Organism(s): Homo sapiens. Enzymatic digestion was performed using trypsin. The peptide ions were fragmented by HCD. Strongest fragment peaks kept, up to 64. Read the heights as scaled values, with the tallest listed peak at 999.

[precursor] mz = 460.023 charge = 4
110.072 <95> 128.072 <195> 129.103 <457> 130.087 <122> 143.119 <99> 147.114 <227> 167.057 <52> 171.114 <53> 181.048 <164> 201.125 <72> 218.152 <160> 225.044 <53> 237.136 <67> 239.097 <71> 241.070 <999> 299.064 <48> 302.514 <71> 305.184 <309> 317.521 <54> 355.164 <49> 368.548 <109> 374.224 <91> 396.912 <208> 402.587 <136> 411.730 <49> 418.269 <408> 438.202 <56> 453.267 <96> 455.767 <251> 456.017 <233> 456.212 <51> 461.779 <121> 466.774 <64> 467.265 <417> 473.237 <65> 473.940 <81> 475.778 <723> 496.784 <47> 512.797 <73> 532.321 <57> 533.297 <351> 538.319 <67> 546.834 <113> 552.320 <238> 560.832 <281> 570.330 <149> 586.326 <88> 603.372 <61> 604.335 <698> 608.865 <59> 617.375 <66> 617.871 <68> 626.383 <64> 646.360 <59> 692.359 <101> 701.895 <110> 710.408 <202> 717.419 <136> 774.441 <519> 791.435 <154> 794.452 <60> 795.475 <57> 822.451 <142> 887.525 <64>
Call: KGGETLKVHLGIADLSAK
Confidence: almost certain, 99%
Theoretical neutral mass: 1836.0469 Da
Matched intensity: 70%
Cleavages seen: 13 of 17
Protein: EEIG family member 2 (EEIG2, Q5T8I3)
Precursor neutral mass: 1836.063 Da
Ion assignments: 147.114 (y1); 218.152 (y2); 305.184 (y3); 418.269 (y4); 533.297 (y5); 604.335 (y6); 717.419 (y7); 774.441 (y8); 887.525 (y9); 512.797 (y10^2); 626.383 (y12^2); 570.330 (y17^3); 473.237 (b5); 586.326 (b6); 475.778 (b9^2); 317.521 (b9^3); 532.321 (b10^2); 560.832 (b11^2); 374.224 (b11^3); 617.375 (b12^2); 710.408 (b14^2); 473.940 (b14^3); 129.103 (y1-H2O); 130.087 (y1-NH3); 201.125 (y2-NH3); 617.871 (y12-NH3^2); 355.164 (b4-NH3); 456.212 (b5-NH3); 795.475 (b8-H2O); 466.774 (b9-H2O^2); 467.265 (b9-NH3^2); 552.320 (b11-NH3^2); 608.865 (b12-NH3^2); 701.895 (b14-NH3^2); 455.767 (precursor-NH3^4); 143.119 (int(LG-CO)); 171.114 (int(LG)); 237.136 (int(VH)); 110.072 (imm H); 456.017 (precursor-NH3^4 isotope)